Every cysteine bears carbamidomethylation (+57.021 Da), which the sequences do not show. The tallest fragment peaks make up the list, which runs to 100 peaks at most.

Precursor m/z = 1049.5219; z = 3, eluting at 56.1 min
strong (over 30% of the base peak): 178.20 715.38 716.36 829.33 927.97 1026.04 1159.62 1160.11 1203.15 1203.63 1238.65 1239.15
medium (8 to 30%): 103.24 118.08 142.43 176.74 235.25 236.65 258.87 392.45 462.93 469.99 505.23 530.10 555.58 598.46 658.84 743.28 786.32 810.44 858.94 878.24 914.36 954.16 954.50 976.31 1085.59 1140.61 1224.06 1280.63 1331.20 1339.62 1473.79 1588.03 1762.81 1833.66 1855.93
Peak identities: 715.38 is y6; 1085.59 is y10; 1473.79 is y13; 927.97 is y16²⁺; 1026.04 is y18²⁺; 1159.62 is y21²⁺; 1203.15 is y22²⁺; 1238.65 is y23²⁺; 1331.20 is y25²⁺; 829.33 is b9; 810.44 is y7-H2O; 1239.15 is y23²⁺ iso1
Putative peptide: DGDPTGQASPAVPVPHFTTWGSLIPIDSQR
Chance of being right: 90%
Alternatives: none
Mods: none
Formula: C140H212N38O45
Calculated mass: 3145.5469 Da
Mass error: -1.0 ppm
Bond coverage: 9 of 29
Neutral mass: 3145.544 Da
Residues the ladder does not order: D1-T5, G6-Q7, P10-V12, P13-V14, P15-F17, T18-W20, G21-I24, P25-R30

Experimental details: Recorded for this sample: run type: standard. Fragmented by HCD. No biological sample was used; the peptides were synthesised.